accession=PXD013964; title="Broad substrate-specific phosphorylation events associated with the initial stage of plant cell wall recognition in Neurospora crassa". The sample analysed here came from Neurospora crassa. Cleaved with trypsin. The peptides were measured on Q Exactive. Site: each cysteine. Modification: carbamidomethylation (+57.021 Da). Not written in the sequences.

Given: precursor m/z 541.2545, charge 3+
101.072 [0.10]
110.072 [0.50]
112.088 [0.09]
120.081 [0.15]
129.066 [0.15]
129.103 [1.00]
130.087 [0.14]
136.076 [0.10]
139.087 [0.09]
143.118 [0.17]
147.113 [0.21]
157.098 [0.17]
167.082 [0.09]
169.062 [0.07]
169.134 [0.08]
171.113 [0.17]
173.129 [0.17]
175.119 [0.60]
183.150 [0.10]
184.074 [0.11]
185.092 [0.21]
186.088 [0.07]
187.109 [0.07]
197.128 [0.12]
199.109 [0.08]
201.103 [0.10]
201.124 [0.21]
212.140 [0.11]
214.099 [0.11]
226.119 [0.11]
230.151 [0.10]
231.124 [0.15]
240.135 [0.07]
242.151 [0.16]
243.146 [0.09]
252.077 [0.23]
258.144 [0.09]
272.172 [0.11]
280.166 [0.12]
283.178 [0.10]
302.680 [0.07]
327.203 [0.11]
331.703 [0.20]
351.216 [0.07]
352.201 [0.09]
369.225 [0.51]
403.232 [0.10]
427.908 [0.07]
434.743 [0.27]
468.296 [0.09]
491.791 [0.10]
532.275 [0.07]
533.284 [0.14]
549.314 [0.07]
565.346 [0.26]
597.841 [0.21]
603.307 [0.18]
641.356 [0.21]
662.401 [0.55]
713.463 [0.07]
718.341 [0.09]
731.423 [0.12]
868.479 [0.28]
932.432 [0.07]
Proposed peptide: SPS(ph)PLKDVDAELDR
Estimated confidence: fair
Lower-ranked matches: S(ph)PSPLKDVDAELDR (speculative)
Protein's organism: Neurospora crassa
Identified fragments for the first candidate: 175.119 is y1; 185.092 is b2; 603.307 is y5; 157.098 is a2; 403.232 is y3; 718.341 is y6; 112.088 is immonium R-NH3; 167.082 is b2-H2O; 532.275 is y4; 932.432 is y8